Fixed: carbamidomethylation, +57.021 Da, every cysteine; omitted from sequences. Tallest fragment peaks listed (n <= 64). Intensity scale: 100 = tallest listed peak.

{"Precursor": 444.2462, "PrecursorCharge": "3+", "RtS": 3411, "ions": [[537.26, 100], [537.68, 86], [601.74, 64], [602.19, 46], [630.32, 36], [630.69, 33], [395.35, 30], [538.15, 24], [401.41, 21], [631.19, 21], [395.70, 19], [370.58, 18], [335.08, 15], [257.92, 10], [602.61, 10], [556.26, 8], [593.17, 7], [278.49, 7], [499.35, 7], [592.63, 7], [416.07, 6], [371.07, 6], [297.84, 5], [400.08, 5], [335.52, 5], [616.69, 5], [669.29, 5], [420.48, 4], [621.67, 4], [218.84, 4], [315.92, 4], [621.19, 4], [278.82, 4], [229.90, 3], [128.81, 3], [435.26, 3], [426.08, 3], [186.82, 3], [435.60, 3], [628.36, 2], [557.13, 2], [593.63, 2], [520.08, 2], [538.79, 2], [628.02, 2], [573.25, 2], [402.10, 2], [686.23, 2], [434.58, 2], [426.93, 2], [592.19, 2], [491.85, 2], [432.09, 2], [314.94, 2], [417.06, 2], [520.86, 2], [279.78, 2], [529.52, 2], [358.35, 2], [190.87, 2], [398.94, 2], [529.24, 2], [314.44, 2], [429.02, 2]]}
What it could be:
1. AGEWFALGVKPR - 0.99
PTMs: none
Chemical formula: C63H95N17O15
Monoisotopic mass: 1329.7194 Da
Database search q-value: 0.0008
Order not fixed by the main ion series: W4-F5, K10-R12
Peaks accounted for:
mz,ion
400.08,y3+
499.35,y4+
556.26,y5+
669.29,y6+
335.08,y6++
370.58,y7++
537.26,y9++
601.74,y10++
401.41,y10+++
630.32,y11++
128.81,b2+
257.92,b3+
395.70,y10-H2O+++
426.08,b4-H2O+
229.90,a3+
557.13,y5+ isotope

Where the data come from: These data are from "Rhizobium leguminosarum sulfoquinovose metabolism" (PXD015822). Organism(s): Rhizobium cf. leguminosarum. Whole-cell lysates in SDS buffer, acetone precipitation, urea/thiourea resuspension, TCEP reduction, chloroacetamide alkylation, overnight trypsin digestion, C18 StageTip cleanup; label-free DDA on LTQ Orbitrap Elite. Experimental condition: material: whole cell lysate; treatment: sulfoquinovose. Protease used: trypsin. Measured on LTQ Orbitrap Elite (CID). MS2 resolution: low (0.5 m/z tolerance).